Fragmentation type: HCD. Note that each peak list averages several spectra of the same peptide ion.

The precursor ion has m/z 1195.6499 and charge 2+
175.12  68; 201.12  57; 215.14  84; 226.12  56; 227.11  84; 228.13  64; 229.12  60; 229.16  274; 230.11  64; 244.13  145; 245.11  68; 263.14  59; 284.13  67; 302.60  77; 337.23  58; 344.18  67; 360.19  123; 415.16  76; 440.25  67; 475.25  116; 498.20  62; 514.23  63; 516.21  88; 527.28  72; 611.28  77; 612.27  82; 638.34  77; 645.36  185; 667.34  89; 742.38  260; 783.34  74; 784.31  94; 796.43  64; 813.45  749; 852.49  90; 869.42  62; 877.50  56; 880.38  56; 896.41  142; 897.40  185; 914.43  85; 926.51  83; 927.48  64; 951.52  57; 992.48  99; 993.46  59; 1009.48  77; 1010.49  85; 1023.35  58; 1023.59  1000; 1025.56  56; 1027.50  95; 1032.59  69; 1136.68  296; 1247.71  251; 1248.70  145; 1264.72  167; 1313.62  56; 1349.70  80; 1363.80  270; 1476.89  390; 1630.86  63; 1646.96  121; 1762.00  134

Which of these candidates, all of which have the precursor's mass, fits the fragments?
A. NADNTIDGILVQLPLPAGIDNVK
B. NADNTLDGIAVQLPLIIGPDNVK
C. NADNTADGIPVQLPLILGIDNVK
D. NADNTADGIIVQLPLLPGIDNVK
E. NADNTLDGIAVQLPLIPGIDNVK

Candidate A, NADNTIDGILVQLPLPAGIDNVK. Matched fragment ions of the b and y series: 15 for A, 7 for B, 4 for C, 4 for D and 8 for E.

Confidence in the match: high
Peak assignments: 1023.59 y10, 813.45 y8, 1476.89 y14, 1136.68 y11, 229.16 y2-NH3, 1363.80 y13, 1247.71 y12-NH3, 645.36 y6, 897.40 b9-NH3, 1264.72 y12, 1248.70 y12-NH3 isotope, 896.41 b9-H2O, 1762.00 y17, 1646.96 y16, 475.25 y4, 1027.50 b10, 784.31 b8-NH3, 516.21 b5, 1010.49 b10-NH3, 914.43 b9, 215.14 internal TI, 926.51 y9, 612.27 b6-NH3, 1349.70 b13-H2O, 1009.48 b10-H2O, 611.28 b6-H2O, 415.16 b4, 783.34 b8-H2O, 796.43 y8-NH3, 228.13 internal VQ, 498.20 b5-H2O, 229.12 internal ID, 201.12 internal ID-CO, 226.12 internal PAG